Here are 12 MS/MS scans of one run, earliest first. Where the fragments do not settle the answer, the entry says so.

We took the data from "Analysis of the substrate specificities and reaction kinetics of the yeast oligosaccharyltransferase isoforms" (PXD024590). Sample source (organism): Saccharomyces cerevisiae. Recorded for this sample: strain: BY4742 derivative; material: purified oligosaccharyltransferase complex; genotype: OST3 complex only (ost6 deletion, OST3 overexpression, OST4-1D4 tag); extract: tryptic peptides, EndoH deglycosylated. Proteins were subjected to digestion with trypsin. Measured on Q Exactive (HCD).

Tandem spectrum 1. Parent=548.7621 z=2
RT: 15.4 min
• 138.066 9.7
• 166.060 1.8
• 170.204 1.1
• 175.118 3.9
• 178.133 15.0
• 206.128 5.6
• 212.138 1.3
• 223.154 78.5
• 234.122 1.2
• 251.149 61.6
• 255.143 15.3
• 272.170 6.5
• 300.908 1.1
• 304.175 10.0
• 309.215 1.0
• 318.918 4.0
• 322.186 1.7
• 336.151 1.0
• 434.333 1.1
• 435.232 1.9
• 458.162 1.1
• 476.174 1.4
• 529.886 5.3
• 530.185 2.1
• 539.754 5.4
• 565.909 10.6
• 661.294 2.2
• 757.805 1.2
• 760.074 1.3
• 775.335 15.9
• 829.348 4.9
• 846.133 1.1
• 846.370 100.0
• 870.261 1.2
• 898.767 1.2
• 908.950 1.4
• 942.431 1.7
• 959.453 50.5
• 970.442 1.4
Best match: HLAND(-h2o)EYPR
Match probability: 0.70
Other contenders: HLANDE(-h2o)YPR (prob. 0.15)
Positional isomers that this scan does not fully resolve.
Species: Saccharomyces cerevisiae
Annotated peaks (best match): 846.370 -> y7, 223.154 -> a2, 251.149 -> b2, 959.453 -> y8, 775.335 -> y6, 255.143 -> y2-NH3, 304.175 -> b3-H2O, 272.170 -> y2, 539.754 -> prec-H2O^2+, 829.348 -> y7-NH3, 175.118 -> y1, 661.294 -> y5, 435.232 -> y3, 322.186 -> b3, 942.431 -> y8-NH3

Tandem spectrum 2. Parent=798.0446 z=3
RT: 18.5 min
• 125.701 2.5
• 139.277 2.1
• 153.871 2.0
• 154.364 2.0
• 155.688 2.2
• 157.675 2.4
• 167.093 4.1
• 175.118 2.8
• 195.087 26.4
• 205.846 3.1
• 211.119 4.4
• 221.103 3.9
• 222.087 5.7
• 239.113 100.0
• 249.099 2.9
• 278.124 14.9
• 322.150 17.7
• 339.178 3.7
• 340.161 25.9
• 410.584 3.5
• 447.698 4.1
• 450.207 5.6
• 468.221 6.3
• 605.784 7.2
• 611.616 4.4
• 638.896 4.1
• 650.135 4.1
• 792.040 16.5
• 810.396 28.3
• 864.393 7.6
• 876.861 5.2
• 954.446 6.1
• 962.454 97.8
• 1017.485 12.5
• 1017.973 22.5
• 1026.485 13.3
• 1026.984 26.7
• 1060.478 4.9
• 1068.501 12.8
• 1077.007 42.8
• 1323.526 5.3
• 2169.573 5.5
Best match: THTQPVPASFDREDGQHAQNR via the M+1 peak
Match probability: 0.90
Species: Saccharomyces cerevisiae
Annotated peaks: 239.113 -> b2, 962.454 -> y17^2+, 1077.007 -> y19^2+, 810.396 -> y7, 1026.984 -> y18^2+ 13C, 340.161 -> b3, 1017.973 -> y18-NH3^2+, 322.150 -> b3-H2O, 792.040 -> prec-NH3^3+, 1026.485 -> y18^2+, 1068.501 -> y19-NH3^2+, 1017.485 -> y18-H2O^2+, 864.393 -> y15^2+, 605.784 -> y10^2+, 468.221 -> b4, 450.207 -> b4-H2O, 211.119 -> a2, 221.103 -> b2-H2O, 175.118 -> y1

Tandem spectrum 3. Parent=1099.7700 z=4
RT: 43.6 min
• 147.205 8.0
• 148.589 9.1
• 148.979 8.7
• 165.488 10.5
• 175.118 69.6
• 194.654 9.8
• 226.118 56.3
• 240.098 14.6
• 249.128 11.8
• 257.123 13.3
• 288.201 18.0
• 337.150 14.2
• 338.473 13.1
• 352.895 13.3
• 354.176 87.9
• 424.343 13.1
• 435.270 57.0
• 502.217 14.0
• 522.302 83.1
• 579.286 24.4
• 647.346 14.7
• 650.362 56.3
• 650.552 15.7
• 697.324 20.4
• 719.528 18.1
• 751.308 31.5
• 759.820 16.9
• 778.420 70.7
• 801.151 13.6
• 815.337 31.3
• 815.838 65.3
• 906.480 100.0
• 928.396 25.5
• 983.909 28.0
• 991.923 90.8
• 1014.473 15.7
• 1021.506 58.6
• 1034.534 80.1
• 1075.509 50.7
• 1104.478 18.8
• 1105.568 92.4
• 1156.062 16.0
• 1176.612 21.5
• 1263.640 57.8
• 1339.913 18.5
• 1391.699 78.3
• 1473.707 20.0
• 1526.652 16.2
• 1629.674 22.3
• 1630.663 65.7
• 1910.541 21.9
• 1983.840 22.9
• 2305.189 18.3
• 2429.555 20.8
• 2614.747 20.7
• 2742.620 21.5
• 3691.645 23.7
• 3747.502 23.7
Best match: M(ox)NIHHSSQYNSADQPQQPQPQTQQNVQSAAQQQQSFLR via the M+2 peak
Match probability: 0.85
Species: Saccharomyces cerevisiae
Annotated peaks: 906.480 -> y7, 1105.568 -> y9, 991.923 -> b17^2+, 354.176 -> QPQ internal, 522.302 -> y4, 1034.534 -> y8, 1391.699 -> y12, 778.420 -> y6, 175.118 -> y1, 815.838 -> b14^2+ 13C, 1263.640 -> y11, 435.270 -> y3, 226.118 -> QP internal, 650.362 -> y5, 751.308 -> b13^2+, 815.337 -> b14^2+, 579.286 -> PQQPQ internal, 1629.674 -> b14, 1176.612 -> y10, 697.324 -> PQTQQN internal, 1104.478 -> b19^2+, 288.201 -> y2, 257.123 -> QQ internal

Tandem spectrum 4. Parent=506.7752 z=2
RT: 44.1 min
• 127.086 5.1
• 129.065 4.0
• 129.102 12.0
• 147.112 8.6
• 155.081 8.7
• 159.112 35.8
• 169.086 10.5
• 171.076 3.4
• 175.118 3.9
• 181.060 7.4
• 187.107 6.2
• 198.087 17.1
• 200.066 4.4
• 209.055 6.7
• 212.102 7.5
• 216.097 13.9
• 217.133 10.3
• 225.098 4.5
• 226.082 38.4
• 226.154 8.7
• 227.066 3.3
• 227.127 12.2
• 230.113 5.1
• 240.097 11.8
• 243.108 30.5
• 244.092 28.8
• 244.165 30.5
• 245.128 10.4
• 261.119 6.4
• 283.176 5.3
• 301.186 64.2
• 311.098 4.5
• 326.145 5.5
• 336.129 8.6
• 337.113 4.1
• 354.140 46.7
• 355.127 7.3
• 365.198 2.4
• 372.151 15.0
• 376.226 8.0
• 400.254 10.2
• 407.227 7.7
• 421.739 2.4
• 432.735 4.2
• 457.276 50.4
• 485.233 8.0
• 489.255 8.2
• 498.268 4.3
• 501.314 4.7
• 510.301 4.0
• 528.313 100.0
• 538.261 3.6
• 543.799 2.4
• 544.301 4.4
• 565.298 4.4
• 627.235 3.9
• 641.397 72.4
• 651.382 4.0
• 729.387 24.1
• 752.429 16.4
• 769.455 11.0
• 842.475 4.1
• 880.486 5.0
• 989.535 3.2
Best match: (fo)-NTQLAGVGPK
Match probability: 0.75
Other contenders: NT(fo)QLAGVGPK (prob. 0.10)
Positional isomers that this scan does not fully resolve.
Species: Saccharomyces cerevisiae
Annotated peaks (best match): 528.313 -> y6, 641.397 -> y7, 301.186 -> y3, 457.276 -> y5, 354.140 -> b3-H2O, 226.082 -> b2-H2O, 244.165 -> y2, 244.092 -> b2, 752.429 -> y8-NH3, 372.151 -> b3, 216.097 -> a2, 129.102 -> y1-H2O, 769.455 -> y8, 400.254 -> y4, 226.154 -> y2-H2O, 155.081 -> GP internal, 147.112 -> y1, 485.233 -> b4, 212.102 -> TQ-H2O internal, 355.127 -> b3-NH3, 283.176 -> y3-H2O, 127.086 -> GP-CO internal, 230.113 -> TQ internal, 129.065 -> AG internal, 538.261 -> b5-H2O, 227.066 -> b2-NH3

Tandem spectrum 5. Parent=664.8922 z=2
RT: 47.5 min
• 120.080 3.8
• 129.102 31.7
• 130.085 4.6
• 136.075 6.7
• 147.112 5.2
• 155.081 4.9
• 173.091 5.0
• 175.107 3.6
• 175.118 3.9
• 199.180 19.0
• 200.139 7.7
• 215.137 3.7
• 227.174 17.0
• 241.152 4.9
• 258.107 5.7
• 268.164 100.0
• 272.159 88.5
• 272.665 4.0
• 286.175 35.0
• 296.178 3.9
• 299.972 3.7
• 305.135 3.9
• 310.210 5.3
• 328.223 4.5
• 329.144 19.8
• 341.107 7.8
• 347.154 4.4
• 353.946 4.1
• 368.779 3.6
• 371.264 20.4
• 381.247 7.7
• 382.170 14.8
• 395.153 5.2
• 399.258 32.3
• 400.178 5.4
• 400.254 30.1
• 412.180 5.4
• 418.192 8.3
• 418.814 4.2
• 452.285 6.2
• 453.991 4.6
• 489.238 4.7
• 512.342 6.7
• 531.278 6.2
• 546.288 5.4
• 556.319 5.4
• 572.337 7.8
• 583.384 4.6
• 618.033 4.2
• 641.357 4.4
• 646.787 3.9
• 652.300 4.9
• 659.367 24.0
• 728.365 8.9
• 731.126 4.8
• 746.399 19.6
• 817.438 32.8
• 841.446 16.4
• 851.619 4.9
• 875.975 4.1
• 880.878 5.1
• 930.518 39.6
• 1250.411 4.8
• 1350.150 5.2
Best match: ATLILASSTAK(fo)PK
Match probability: 0.35
Other contenders: ATLILASSTAKPK(fo) (prob. 0.10)
Positional isomers that this scan does not fully resolve.
Annotated peaks (best match): 268.164 -> b3-H2O, 272.159 -> LAS internal, 930.518 -> y9, 286.175 -> b3, 817.438 -> y8, 399.258 -> b4, 129.102 -> y1-H2O, 400.254 -> y3, 659.367 -> y6, 371.264 -> a4, 746.399 -> y7, 199.180 -> LI-CO internal, 227.174 -> LI internal, 572.337 -> y5, 381.247 -> b4-H2O, 512.342 -> b5, 310.210 -> TLI-H2O internal, 147.112 -> y1, 173.091 -> b2, 155.081 -> b2-H2O, 130.085 -> y1-NH3, 583.384 -> b6, 328.223 -> TLI internal, 641.357 -> y6-H2O, 347.154 -> ASST internal, 215.137 -> TL internal

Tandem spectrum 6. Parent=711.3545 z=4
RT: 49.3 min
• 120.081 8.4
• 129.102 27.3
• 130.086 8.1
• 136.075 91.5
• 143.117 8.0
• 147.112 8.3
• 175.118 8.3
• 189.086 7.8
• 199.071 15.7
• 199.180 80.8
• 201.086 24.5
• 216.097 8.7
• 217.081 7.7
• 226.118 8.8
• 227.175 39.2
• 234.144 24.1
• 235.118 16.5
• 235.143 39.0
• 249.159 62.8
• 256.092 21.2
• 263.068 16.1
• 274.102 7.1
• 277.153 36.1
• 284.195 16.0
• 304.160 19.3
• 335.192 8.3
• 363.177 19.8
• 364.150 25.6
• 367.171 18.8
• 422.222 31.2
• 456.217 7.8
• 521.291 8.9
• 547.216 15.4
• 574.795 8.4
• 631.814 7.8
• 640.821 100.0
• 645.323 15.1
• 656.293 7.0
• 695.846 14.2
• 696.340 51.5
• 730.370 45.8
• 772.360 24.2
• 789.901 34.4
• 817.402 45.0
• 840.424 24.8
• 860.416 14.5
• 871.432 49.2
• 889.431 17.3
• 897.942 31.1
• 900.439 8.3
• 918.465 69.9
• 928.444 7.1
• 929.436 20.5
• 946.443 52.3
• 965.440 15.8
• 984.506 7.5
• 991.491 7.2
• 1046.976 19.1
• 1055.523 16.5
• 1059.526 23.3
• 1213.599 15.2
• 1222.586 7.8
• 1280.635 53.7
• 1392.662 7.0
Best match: LLGVDM(ox)QSSVDTGLQPQHPHYVSTSK via the M+2 peak
Match probability: 0.99
Species: Saccharomyces cerevisiae
Annotated peaks: 640.821 -> y11^2+, 136.075 -> imm Y, 199.180 -> a2, 918.465 -> y8, 1280.635 -> y11, 696.340 -> y12-NH3^2+, 227.175 -> b2, 789.901 -> y14^2+, 422.222 -> y4, 897.942 -> y16^2+, 129.102 -> y1-H2O, 840.424 -> y15^2+, 234.144 -> y2, 256.092 -> DTG-H2O internal, 929.436 -> b9-H2O, 363.177 -> PQH internal, 889.431 -> y16-NH3^2+, 235.118 -> HP internal, 1055.523 -> y9, 263.068 -> DM(ox) internal, 284.195 -> b3, 199.071 -> DT-H2O internal, 645.323 -> b6, 860.416 -> b8, 695.846 -> y12-H2O^2+, 521.291 -> y5, 226.118 -> QP internal, 216.097 -> QS internal, 147.112 -> y1, 335.192 -> y3, 130.086 -> y1-NH3, 631.814 -> y11-H2O^2+, 189.086 -> ST internal, 217.081 -> DT internal, 274.102 -> DTG internal

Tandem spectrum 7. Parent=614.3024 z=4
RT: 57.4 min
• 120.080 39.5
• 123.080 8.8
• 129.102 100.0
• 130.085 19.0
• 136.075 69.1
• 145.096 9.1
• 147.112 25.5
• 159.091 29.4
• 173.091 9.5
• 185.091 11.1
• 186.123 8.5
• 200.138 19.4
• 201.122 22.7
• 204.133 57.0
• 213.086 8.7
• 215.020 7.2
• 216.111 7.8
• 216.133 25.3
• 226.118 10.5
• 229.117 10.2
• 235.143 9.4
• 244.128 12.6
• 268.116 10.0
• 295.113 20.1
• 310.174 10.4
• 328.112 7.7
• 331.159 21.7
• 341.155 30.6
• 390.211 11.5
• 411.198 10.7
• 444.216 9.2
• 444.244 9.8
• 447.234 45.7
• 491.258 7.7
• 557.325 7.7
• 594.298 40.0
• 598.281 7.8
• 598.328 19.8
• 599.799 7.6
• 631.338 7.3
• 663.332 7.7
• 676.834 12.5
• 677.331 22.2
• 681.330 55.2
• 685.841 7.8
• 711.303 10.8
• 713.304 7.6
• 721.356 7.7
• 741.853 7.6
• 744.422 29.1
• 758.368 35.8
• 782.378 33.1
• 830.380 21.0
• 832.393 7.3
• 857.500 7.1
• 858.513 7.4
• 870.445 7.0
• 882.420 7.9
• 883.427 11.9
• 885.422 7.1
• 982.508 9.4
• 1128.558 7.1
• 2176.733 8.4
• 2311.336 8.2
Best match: SKDLIDKPDDAATAETTSFGWGK via the M+1 peak
Match probability: 0.99
Species: Saccharomyces cerevisiae
Annotated peaks: 129.102 -> y1-H2O, 204.133 -> y2, 681.330 -> y6, 447.234 -> y4, 594.298 -> y5, 120.080 -> imm F, 782.378 -> y7, 159.091 -> imm W, 147.112 -> y1, 216.133 -> b2, 201.122 -> DL-CO internal, 677.331 -> b13-NH3^2+, 331.159 -> b3, 130.085 -> y1-NH3, 244.128 -> KD internal, 676.834 -> b13-H2O^2+, 883.427 -> y8, 390.211 -> y3, 185.091 -> PD-CO internal, 229.117 -> DL internal, 444.244 -> b4, 173.091 -> AT internal, 145.096 -> AT-CO internal, 213.086 -> PD internal, 186.123 -> y2-H2O, 882.420 -> y17-H2O^2+, 685.841 -> b13^2+, 557.325 -> b5, 721.356 -> b14^2+, 328.112 -> PDD internal, 599.799 -> b11^2+

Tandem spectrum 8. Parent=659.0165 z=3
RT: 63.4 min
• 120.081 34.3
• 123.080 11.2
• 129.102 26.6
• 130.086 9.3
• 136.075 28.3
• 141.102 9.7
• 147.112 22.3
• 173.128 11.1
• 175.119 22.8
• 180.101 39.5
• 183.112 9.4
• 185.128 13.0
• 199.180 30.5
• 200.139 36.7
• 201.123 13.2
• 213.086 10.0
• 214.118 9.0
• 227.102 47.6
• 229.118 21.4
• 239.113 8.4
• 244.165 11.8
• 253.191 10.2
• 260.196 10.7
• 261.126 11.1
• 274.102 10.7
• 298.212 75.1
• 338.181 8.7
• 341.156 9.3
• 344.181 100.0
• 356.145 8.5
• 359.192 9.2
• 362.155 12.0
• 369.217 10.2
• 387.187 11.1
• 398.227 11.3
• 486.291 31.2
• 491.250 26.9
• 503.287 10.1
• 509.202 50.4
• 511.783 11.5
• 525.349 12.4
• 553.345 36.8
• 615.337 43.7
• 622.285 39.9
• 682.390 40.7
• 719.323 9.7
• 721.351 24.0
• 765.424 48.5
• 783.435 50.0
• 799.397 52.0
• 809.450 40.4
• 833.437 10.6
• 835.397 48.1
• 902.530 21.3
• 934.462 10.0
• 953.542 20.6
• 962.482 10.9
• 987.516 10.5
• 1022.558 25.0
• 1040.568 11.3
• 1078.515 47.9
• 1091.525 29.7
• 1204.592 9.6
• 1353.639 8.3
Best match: RLPSVETLGSVNVIC(cam)SDK via the M+1 peak
Match probability: 0.99
Species: Saccharomyces cerevisiae
Annotated peaks: 344.181 -> ETL internal, 509.202 -> y4, 783.435 -> b7, 765.424 -> b7-H2O, 835.397 -> y7, 1078.515 -> y10, 682.390 -> b6, 622.285 -> y5, 553.345 -> b5, 129.102 -> y1-H2O, 1022.558 -> b10-H2O, 721.351 -> y6, 175.119 -> b3-H2O^2+, 147.112 -> y1, 953.542 -> b9, 525.349 -> a5, 511.783 -> b10-H2O^2+, 1040.568 -> b10, 987.516 -> prec^2+, 934.462 -> y8, 130.086 -> y1-NH3, 359.192 -> TLGS internal

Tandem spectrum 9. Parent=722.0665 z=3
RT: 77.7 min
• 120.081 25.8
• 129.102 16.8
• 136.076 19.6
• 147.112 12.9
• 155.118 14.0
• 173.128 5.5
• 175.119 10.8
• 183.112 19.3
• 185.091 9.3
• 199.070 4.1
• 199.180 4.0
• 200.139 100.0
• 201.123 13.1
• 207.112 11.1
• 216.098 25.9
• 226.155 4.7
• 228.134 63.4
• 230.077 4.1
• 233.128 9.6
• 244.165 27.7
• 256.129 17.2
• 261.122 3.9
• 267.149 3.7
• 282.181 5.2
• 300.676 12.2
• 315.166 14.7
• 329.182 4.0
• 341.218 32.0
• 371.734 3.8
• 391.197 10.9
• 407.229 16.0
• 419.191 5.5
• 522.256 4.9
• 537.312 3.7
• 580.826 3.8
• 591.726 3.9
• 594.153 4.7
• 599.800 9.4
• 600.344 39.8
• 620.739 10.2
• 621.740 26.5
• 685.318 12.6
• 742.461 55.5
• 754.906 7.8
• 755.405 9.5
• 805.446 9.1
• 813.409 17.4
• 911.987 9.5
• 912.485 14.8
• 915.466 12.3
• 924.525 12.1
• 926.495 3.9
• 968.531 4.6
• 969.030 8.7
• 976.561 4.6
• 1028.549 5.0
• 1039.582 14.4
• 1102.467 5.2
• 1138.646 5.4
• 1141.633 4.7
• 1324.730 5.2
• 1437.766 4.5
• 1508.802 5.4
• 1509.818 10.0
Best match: NLISQVANGQVLIKYDYPK via the M+1 peak
Match probability: 0.99
Species: Saccharomyces cerevisiae
Annotated peaks: 200.139 -> a2, 228.134 -> b2, 341.218 -> b3, 244.165 -> y2, 216.098 -> SQ internal, 136.076 -> imm Y, 183.112 -> IS-H2O internal, 813.409 -> y6, 129.102 -> y1-H2O, 407.229 -> y3, 912.485 -> y16^2+ 13C, 315.166 -> SQV internal, 1039.582 -> y8, 201.123 -> IS internal, 147.112 -> y1, 685.318 -> y5, 1509.818 -> y13 13C, 233.128 -> YP-CO internal, 911.987 -> y16^2+, 755.405 -> y13^2+ 13C, 969.030 -> y17^2+ 13C, 754.906 -> y13^2+, 173.128 -> IS-CO internal, 1508.802 -> y13, 1138.646 -> y9, 522.256 -> y4, 226.155 -> y2-H2O, 968.531 -> y17^2+, 1437.766 -> y12, 329.182 -> ISQ internal, 926.495 -> y7, 261.122 -> YP internal

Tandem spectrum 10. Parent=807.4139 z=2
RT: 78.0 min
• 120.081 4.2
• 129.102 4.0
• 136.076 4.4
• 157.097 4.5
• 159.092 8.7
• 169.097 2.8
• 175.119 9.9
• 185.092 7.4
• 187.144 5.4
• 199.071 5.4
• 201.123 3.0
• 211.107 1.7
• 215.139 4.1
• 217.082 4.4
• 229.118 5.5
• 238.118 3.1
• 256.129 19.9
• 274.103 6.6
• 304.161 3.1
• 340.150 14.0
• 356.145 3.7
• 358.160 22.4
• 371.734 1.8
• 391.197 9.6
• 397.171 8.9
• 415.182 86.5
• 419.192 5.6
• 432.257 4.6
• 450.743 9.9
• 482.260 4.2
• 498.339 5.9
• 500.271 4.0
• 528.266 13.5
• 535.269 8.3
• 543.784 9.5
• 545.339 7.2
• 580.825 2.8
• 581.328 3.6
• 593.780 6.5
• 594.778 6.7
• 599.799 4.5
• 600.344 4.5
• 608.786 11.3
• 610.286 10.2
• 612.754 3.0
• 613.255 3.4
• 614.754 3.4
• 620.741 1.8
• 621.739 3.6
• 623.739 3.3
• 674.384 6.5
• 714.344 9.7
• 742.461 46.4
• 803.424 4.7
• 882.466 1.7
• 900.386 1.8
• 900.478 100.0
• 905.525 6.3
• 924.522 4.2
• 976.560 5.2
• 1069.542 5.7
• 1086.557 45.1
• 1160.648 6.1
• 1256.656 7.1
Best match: (fo)-ISEGIWPEEIKER
Match probability: 0.85
Other contenders: IS(fo)EGIWPEEIKER (prob. 0.05)
Positional isomers that this scan does not fully resolve.
Species: Saccharomyces cerevisiae
Annotated peaks (best match): 900.478 -> y7, 415.182 -> b4, 1086.557 -> y8, 358.160 -> b3, 340.150 -> b3-H2O, 528.266 -> b5, 175.119 -> y1, 450.743 -> y7^2+, 714.344 -> b6, 543.784 -> y8^2+, 397.171 -> b4-H2O, 159.092 -> imm W, 535.269 -> y8-NH3^2+, 545.339 -> y4, 1256.656 -> y10, 274.103 -> SEG internal, 674.384 -> y5, 229.118 -> b2, 199.071 -> SE-H2O internal, 803.424 -> y6, 432.257 -> y3, 217.082 -> SE internal, 500.271 -> a5, 356.145 -> PEE internal, 304.161 -> y2, 201.123 -> a2, 211.107 -> b2-H2O, 882.466 -> y7-H2O

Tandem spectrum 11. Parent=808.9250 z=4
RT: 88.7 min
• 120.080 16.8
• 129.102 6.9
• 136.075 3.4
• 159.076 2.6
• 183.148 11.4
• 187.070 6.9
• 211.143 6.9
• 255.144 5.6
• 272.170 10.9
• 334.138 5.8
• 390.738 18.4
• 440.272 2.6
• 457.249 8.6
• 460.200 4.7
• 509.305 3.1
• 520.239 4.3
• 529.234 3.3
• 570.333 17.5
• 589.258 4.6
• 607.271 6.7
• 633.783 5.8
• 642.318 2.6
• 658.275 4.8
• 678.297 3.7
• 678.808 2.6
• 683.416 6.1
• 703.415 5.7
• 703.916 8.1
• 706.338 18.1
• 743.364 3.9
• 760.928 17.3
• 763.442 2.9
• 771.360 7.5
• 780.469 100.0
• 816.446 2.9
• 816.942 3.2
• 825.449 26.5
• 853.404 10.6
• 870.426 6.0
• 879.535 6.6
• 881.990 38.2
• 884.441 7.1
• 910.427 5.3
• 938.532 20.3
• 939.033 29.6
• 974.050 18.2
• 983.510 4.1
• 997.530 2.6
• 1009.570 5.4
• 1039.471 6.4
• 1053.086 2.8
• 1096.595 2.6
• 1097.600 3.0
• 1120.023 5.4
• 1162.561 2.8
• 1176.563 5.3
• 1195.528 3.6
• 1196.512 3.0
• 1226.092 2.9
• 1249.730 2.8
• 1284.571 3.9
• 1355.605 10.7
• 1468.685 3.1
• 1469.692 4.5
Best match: KSEDFVFGESSAALLEN(deam)REQIVPILNAPR via the M+2 peak
Match probability: 0.90
Species: Saccharomyces cerevisiae
Annotated peaks: 780.469 -> y7, 881.990 -> y15^2+, 939.033 -> y16^2+ 13C, 825.449 -> y14^2+, 938.532 -> y16^2+, 390.738 -> y7^2+, 974.050 -> y17^2+, 706.338 -> b6, 570.333 -> y5, 760.928 -> y13^2+, 120.080 -> imm F, 183.148 -> PI-CO internal, 272.170 -> y2, 1355.605 -> b13, 853.404 -> b7, 457.249 -> y4, 703.916 -> y12^2+ 13C, 187.070 -> GE internal, 211.143 -> PI internal, 607.271 -> b5, 879.535 -> y8, 1039.471 -> b9, 683.416 -> y6, 633.783 -> b12-H2O^2+, 334.138 -> FGE internal, 703.415 -> y12^2+, 255.144 -> y2-NH3, 1009.570 -> y18^2+, 1120.023 -> b20^2+, 1176.563 -> b21^2+, 910.427 -> b8, 460.200 -> b4, 589.258 -> b5-H2O, 1469.692 -> b14 13C, 520.239 -> b9^2+, 1284.571 -> b12, 1195.528 -> b11-H2O, 529.234 -> N(deam)REQ internal, 816.942 -> y14-NH3^2+, 509.305 -> PILNA internal, 1468.685 -> b14, 1196.512 -> b11-NH3, 1226.092 -> b22^2+, 763.442 -> y7-NH3, 816.446 -> y14-H2O^2+, 1053.086 -> y19^2+, 1249.730 -> y11, 159.076 -> SA internal, 440.272 -> y8^2+, 1096.595 -> y20^2+

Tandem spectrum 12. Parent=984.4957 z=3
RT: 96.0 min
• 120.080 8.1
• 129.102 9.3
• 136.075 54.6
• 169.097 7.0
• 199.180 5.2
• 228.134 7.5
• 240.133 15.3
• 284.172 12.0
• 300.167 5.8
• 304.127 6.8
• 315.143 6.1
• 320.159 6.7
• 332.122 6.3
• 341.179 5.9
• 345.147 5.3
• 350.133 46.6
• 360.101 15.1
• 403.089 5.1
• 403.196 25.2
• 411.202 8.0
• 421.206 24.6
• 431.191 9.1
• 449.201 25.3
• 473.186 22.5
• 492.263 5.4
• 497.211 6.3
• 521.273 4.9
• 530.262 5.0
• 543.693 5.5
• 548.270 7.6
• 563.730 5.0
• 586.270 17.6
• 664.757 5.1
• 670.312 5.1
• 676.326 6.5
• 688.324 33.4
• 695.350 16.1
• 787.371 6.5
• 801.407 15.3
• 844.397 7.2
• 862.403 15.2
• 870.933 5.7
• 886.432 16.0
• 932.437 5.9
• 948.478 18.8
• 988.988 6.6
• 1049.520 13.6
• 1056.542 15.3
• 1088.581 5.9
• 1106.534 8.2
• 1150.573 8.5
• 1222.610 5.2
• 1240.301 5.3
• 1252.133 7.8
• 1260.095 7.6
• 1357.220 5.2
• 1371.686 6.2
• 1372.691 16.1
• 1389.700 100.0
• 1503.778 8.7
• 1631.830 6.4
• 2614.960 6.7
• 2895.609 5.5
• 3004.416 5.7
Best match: EGYVVQWLIDDELPAATTFISTTDHK via the M+2 peak
Match probability: 0.99
Species: Saccharomyces cerevisiae
Annotated peaks: 1389.700 -> y13, 136.075 -> imm Y, 350.133 -> b3, 688.324 -> y6, 449.201 -> b4, 421.206 -> a4, 473.186 -> IDDE internal, 948.478 -> y8, 695.350 -> y13^2+, 1372.691 -> y13-H2O 13C, 801.407 -> y7, 240.133 -> PAA internal, 862.403 -> b7, 360.101 -> DDE internal, 1049.520 -> y9, 284.172 -> y2, 129.102 -> y1-H2O, 431.191 -> b4-H2O, 1150.573 -> y10, 120.080 -> imm F, 548.270 -> b5, 228.134 -> VQ internal, 844.397 -> b7-H2O, 169.097 -> PA internal, 320.159 -> GYV internal, 676.326 -> b6, 1631.830 -> y15, 332.122 -> b3-H2O, 1371.686 -> y13-H2O, 315.143 -> QW internal, 1088.581 -> b9, 341.179 -> PAAT internal, 300.167 -> WL internal, 670.312 -> y6-H2O, 530.262 -> b5-H2O